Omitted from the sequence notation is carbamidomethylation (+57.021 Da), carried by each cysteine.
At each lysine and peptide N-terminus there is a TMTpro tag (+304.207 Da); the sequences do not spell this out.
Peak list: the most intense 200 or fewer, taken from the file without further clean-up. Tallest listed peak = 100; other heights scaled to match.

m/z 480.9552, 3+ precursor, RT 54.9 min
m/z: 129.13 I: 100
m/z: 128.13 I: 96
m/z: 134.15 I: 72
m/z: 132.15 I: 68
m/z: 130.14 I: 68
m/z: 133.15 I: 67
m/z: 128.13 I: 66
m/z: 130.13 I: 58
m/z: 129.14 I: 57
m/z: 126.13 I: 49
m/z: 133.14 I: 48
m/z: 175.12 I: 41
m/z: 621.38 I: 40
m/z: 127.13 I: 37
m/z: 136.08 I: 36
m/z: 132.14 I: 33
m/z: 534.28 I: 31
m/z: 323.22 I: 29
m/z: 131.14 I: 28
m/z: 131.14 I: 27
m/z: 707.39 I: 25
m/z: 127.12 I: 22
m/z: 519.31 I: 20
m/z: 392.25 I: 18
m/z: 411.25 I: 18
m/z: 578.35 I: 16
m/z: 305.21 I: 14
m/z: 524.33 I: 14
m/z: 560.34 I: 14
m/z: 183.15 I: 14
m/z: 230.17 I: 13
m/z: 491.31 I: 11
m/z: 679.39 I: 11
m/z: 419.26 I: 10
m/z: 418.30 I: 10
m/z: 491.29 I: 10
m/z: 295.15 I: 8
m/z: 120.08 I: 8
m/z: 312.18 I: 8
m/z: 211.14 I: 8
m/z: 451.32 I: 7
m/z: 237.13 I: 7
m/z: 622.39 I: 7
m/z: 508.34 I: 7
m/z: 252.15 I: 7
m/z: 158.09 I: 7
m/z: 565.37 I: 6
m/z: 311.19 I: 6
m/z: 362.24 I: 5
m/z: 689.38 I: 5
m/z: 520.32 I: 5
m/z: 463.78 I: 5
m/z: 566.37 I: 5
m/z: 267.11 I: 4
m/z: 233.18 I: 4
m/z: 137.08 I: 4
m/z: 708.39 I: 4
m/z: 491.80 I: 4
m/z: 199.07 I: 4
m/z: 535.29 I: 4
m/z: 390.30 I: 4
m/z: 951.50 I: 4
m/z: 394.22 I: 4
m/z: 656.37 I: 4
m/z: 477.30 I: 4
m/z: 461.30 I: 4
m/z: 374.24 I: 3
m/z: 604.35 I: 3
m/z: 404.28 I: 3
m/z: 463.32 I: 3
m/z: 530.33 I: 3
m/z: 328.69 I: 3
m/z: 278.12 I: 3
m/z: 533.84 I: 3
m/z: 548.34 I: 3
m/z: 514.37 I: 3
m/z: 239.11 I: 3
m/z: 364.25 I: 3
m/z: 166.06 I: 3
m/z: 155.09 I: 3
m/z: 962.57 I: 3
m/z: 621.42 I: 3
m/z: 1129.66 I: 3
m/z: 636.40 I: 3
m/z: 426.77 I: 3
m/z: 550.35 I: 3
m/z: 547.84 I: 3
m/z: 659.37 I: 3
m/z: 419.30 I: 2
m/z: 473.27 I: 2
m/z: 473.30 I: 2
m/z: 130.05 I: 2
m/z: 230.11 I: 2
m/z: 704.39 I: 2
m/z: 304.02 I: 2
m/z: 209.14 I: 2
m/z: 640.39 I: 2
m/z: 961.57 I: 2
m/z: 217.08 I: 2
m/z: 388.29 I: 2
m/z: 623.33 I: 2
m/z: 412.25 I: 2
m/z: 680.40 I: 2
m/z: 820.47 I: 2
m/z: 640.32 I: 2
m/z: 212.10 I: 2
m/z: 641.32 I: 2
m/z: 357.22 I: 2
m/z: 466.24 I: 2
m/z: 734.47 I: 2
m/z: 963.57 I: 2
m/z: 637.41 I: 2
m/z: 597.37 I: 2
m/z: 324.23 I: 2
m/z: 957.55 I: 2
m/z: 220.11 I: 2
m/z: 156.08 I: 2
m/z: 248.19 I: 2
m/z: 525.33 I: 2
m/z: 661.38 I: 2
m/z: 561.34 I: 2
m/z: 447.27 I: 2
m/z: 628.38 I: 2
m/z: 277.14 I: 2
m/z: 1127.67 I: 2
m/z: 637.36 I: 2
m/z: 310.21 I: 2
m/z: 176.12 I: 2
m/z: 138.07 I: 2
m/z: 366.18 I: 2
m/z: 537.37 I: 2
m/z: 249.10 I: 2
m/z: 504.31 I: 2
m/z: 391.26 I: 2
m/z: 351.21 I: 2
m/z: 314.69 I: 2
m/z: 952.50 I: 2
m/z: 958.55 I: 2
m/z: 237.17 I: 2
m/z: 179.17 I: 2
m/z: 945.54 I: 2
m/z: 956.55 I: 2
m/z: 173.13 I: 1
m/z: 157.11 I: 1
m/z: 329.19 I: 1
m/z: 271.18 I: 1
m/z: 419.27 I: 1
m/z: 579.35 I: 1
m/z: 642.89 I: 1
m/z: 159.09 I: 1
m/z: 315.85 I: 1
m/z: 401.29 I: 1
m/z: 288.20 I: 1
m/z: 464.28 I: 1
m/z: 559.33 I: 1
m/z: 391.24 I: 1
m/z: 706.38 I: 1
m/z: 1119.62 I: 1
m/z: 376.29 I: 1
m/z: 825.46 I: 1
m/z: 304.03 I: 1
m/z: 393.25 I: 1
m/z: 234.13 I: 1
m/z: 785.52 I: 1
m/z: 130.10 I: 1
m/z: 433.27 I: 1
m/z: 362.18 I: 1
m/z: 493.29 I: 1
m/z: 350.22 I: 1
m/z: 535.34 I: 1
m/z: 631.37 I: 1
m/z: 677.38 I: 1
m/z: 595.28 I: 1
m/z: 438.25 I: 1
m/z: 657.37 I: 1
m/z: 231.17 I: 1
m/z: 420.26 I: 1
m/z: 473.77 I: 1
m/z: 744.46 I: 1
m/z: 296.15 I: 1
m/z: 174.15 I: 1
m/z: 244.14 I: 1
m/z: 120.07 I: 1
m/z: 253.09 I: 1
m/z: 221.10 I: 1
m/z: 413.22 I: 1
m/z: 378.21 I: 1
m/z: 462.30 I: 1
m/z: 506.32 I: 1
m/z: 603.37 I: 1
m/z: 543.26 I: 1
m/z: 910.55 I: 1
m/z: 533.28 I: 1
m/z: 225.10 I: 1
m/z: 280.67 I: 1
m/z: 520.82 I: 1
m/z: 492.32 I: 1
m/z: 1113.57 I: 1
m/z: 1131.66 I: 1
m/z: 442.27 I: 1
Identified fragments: 175.12 y1 +R; 312.18 y2 +H; 411.25 y3 +V; 524.33 y4 +I; 621.38 y5 +P; 311.19 y5^2; 734.47 y6 +L; 392.25 b1 +S; 491.31 b2 +V; 578.35 b3 +S; 707.39 b4 +E; 820.47 b5 +L; 157.11 y1-18; 158.09 y1-17; 295.15 y2-17; 394.22 y3-17; 506.32 y4-18; 604.35 y5-17; 473.30 b2-18; 560.34 b3-18; 689.38 b4-18; 364.25 a1; 463.32 a2; 550.35 a3; 679.39 a4; 310.21 int PIV; 324.23 int LPI; 350.22 int IVH; 447.27 int PIVH; 305.21 intact tag; 126.13 reporter ion; 127.12 reporter ion; 127.13 reporter ion; 128.13 reporter ion; 128.13 reporter ion; 129.13 reporter ion; 129.14 reporter ion; 130.13 reporter ion; 130.14 reporter ion; 131.14 reporter ion; 131.14 reporter ion; 132.14 reporter ion; 132.15 reporter ion; 133.14 reporter ion; 133.15 reporter ion; 134.15 reporter ion; 176.12 y1 iso1; 296.15 y2-17 iso1; 393.25 b1 iso1; 412.25 y3 iso1; 492.32 b2 iso1; 525.33 y4 iso1; 561.34 b3-18 iso1; 579.35 b3 iso1; 622.39 y5 iso1; 680.40 a4 iso1; 708.39 b4 iso1
Best match: SVSELPIVHR (prob. 99%)
PTMs: only the fixed ones
Formula: C58[13C]7H110N16[15N]2O18
Error: +1.2 ppm
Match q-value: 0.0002
Measured neutral mass: 1439.844 Da
Stretches of unproven order: none

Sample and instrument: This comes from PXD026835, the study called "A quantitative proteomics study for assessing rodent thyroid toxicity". The sample derives from Rattus norvegicus. Male Wistar rats were fed the direct thyroid toxicant propylthiouracil or the indirect toxicant phenytoin at two doses for 2 or 4 weeks, or 4 weeks plus 2 weeks recovery, with vehicle-diet controls, to study thyroid toxicity by multi-omics. Liver and thyroid proteomes were measured in TMTpro 16-plex mixes, each combining treatment groups, controls and a pooled reference. The runs here are the two fractions of one liver TMT mix. Recorded for this sample: strain: Wistar (RjHan:WI), male; material: liver; fraction: 2. The proteins underwent trypsin digestion. The mass spectrometer used was Q Exactive HF, with HCD as the fragmentation method.